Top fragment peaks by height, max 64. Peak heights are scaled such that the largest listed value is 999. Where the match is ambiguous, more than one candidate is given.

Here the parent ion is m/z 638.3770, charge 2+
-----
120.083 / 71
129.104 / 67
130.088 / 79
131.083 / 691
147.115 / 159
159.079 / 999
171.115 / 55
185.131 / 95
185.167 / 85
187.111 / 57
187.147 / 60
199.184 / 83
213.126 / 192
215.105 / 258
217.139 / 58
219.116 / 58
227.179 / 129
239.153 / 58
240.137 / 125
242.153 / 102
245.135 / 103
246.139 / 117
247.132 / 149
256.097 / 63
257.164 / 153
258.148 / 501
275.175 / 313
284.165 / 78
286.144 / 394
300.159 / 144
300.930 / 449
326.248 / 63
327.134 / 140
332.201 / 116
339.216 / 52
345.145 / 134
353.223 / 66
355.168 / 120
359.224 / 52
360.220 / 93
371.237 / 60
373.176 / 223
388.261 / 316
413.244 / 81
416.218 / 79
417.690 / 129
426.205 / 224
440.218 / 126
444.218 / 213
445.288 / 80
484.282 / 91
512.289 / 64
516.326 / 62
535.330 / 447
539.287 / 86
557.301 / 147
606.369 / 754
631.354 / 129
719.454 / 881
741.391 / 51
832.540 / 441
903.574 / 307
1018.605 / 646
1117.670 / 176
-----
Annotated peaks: y_1 at 147.115; y_2 at 275.175; y_3 at 388.261; y_4 at 535.330; y_5 at 606.369; y_6 at 719.454; y_7 at 832.540; y_8 at 903.574; y_9 at 1018.605; y_10 at 1117.670; b_2 at 159.079; b_3 at 258.148; b_4 at 373.176; b_5 at 444.218; b_6 at 557.301; y_1-H2O at 129.104; y_1-NH3 at 130.088; y_2-H2O at 257.164; y_3-NH3 at 371.237; b_3-H2O at 240.137; b_4-H2O at 355.168; b_5-H2O at 426.205; b_6-H2O at 539.287; a_2 at 131.083; a_5 at 416.218; internal AV at 171.115; internal AL at 185.131; internal VD-CO at 187.111; internal LI-CO at 199.184; internal VD at 215.105; internal AF at 219.116; internal LI at 227.179; internal LQ at 242.153; internal AVD at 286.144; internal DAL at 300.159; internal IAF at 332.201; internal DALI at 413.244; internal LIAF at 445.288; imm. F at 120.083
Hits:
1. SAVDALIAFLQK (prob. 0.99)
Intensity explained: 79%
Backbone bonds with an ion: 10 of 11
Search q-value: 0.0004
Precursor neutral mass: 1274.739 Da

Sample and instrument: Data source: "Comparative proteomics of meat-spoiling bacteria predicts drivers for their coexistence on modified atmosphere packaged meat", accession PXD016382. Digestion protease: trypsin. Instrument = Q Exactive HF-X; fragmentation = HCD.